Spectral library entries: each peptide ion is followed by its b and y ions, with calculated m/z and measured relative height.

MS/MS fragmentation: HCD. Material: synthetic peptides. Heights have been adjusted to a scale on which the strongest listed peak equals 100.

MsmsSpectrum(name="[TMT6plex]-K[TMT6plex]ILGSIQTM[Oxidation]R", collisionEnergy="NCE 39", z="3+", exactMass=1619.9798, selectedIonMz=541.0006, m_z=np.array([175.119,212.105,294.218,350.760,407.302,423.202,435.812,479.328,535.871,587.428,599.900,650.424,723.941,808.398,921.482,957.650,1070.734]), rel=np.array([73,5,68,68,64,4,21,100,100,13,97,36,4,6,5,5,5]), label=["y1","y3++","b1++","b2++","b3++","y3","b4++","b5++","b6++","b1","b7++","b8++","b9++","y7","y8","b5","b6"])

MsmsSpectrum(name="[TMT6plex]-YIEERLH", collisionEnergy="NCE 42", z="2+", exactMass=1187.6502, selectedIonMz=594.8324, m_z=np.array([156.077,269.161,393.234,425.262,460.756,506.318,554.305,635.360,683.347,764.403,796.431]), rel=np.array([100,18,67,18,27,39,29,59,7,35,11]), label=["y1","y2","b1","y3","b5++","b2","y4","b3","y5","b4","y6"])

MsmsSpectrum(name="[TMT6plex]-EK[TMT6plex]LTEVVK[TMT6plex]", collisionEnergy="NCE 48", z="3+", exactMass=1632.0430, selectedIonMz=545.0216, m_z=np.array([358.739,359.213,376.276,415.281,465.805,475.344,530.326,574.413,579.860,629.395,637.926,703.455,716.471,804.503,829.555,917.587,930.602,1059.645,1158.714]), rel=np.array([35,60,100,24,39,58,92,26,12,3,3,14,10,14,6,6,5,11,2]), label=["b2++","b1","y1","b3++","b4++","y2","b5++","y3","b6++","b7++","y7++","y4","b2","y5","b3","y6","b4","b5","b6"])

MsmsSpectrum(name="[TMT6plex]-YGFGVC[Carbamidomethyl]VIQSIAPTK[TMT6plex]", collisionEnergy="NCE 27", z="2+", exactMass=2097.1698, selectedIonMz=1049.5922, m_z=np.array([376.276,393.234,450.255,477.323,574.376,597.323,645.413,654.345,753.413,758.497,845.529,853.479,913.444,973.588,1012.512,1086.672,1125.596,1185.740,1253.655,1340.687,1345.771,1453.771,1501.861,1524.808,1705.951]), rel=np.array([16,15,6,2,100,12,49,6,16,8,15,2,7,14,13,9,13,3,7,4,6,7,2,13,1]), label=["y1","b1","b2","y2","y3","b3","y4","b4","b5","y5","y6","y14++","b6","y7","b7","y8","b8","y9","b9","b10","y10","b11","y12","b12","y14"])

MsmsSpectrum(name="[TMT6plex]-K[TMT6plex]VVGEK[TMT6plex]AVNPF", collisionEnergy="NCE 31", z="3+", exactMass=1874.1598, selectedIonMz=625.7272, m_z=np.array([263.139,294.218,343.752,377.182,393.286,421.797,486.318,664.947,686.497,700.466,750.000,807.021,904.545,1090.609,1189.678]), rel=np.array([85,7,11,20,25,4,7,9,5,20,49,100,2,7,2]), label=["y2","b1++","b2++","y3","b3++","b4++","b5++","b6++","b2","b7++","b8++","b9++","y6","y8","y9"])

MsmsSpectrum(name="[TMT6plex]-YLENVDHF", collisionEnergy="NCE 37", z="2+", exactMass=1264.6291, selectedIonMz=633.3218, m_z=np.array([166.086,303.145,393.234,418.172,506.318,550.782,631.283,635.360,749.403,848.472,873.410,963.498]), rel=np.array([7,28,24,6,21,7,2,40,70,17,1,100]), label=["y1","y2","b1","y3","b2","b7++","y5","b3","b4","b5","y7","b6"])

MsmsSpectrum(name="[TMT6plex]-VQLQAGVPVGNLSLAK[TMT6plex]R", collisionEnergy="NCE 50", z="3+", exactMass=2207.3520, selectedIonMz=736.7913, m_z=np.array([175.119,329.239,457.297,532.377,570.381,603.414,642.404,698.440,716.498,769.477,803.530,826.498,916.614,925.567,1030.657,1087.678,1186.747,1283.800]), rel=np.array([25,56,100,2,40,3,2,38,3,19,4,31,2,4,2,6,2,7]), label=["y1","b1","b2","y2","b3","y3","y10++","b4","y4","b5","y5","b6","y6","b7","y7","y8","y9","y10"])

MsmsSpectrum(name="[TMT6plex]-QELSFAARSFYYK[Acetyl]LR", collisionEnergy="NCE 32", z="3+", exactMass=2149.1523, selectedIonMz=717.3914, m_z=np.array([120.081,175.119,288.203,358.229,458.309,487.271,566.819,610.335,621.372,687.387,765.401,784.435,832.451,834.456,846.933,896.973,905.493,931.504,931.986,988.528,1018.536]), rel=np.array([36,100,24,24,26,59,41,25,37,60,35,48,86,61,80,59,37,34,100,88,73]), label=["imm. F","y1","y2","b1","y3","b2","b8++","b9++","y4","b4","b11++","y5","y13++","b5","b12++","y14++","b6","y6","b13++","b14++","y7"])

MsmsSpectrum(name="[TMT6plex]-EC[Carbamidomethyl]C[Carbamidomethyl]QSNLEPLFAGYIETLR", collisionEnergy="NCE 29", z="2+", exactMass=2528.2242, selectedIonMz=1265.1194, m_z=np.array([175.119,359.213,389.251,807.333,922.499,1008.408,1069.568,1121.492,1250.534,1279.704,1408.747,1460.671]), rel=np.array([14,14,14,14,29,14,14,29,100,100,29,14]), label=["y1","b1","y3","b4","y8","b6","y9","b7","b8","y11","y12","b10"])

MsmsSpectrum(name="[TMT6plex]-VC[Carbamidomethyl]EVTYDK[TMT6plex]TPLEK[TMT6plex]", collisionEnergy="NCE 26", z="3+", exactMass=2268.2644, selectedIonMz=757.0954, m_z=np.array([329.239,358.231,376.276,489.269,505.318,587.384,618.312,618.402,644.897,715.455,717.380,726.429,727.392,776.953,777.916,816.503,818.428,826.487,882.984,891.008,947.505,971.024,981.491,1096.518,1173.761]), rel=np.array([14,1,12,2,4,100,8,1,6,39,6,7,20,10,52,7,4,10,5,6,15,28,2,37,1]), label=["b1","y4++","y1","b2","y2","y6++","b3","y3","y7++","y4","b4","y8++","b8++","y9++","b9++","y5","b5","y10++","b11++","y11++","b12++","y12++","b6","b7","y6"])

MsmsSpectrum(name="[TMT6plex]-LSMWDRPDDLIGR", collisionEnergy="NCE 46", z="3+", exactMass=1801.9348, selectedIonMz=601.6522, m_z=np.array([175.119,232.140,343.254,345.224,430.286,458.309,509.771,561.327,573.336,615.811,673.324,688.362,747.406,785.415,862.433]), rel=np.array([100,28,63,13,75,75,5,35,42,15,37,16,7,35,24]), label=["y1","y2","b1","y3","b2","y4","b6++","b3","y5","b8++","b9++","y6","b4","y7","b5"])